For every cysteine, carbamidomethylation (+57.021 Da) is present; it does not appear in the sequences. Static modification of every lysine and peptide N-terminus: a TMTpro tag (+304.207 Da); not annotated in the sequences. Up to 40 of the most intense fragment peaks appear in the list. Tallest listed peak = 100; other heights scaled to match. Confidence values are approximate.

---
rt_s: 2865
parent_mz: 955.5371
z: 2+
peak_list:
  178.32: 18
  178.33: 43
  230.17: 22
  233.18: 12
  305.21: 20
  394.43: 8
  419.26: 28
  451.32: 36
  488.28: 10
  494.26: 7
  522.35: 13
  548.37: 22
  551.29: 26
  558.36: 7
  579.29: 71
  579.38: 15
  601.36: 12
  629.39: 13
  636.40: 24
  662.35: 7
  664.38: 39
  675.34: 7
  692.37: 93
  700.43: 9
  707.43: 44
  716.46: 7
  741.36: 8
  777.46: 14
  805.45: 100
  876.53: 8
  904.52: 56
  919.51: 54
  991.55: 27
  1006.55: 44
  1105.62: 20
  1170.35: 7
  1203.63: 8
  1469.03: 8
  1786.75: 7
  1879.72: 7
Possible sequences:
- NCIIVSPDAGGAK (99%)
Modifications: only the fixed ones
Formula: C70[13C]14H142N18[15N]4O25S
Share of listed intensity explained: 76%
Cleavages seen: 11 of 12
Neutral mass: 1909.060 Da
Fragment matches: tag ion at 305.21 | b(1) at 419.26 | y(1) at 451.32 | y(2) at 522.35 | a(2) at 551.29 | b(2) at 579.29 | y(3) at 579.38 | y(4) at 636.40 | a(3) at 664.38 | b(3)-NH3 at 675.34 | b(3) at 692.37 | y(5) at 707.43 | a(4) at 777.46 | b(4) at 805.45 | a(5) at 876.53 | b(5) at 904.52 | y(7) at 919.51 | b(6) at 991.55 | y(8) at 1006.55 | y(9) at 1105.62 | b(8) at 1203.63

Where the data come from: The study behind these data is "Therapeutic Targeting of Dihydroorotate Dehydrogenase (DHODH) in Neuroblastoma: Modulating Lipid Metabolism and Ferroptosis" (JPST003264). Source species: Homo sapiens. Recorded for this sample: strain: SK-N-BE(2)C; material: cells; medium: DMEM with 10% fetal bovine serum; mixed conditions: Regorafenib vs DMSO vehicle, DHODH shRNA knockdown vs LacZ control; fraction: fraction 7. The digesting enzyme was trypsin. Acquisition: HCD on Orbitrap Fusion Lumos.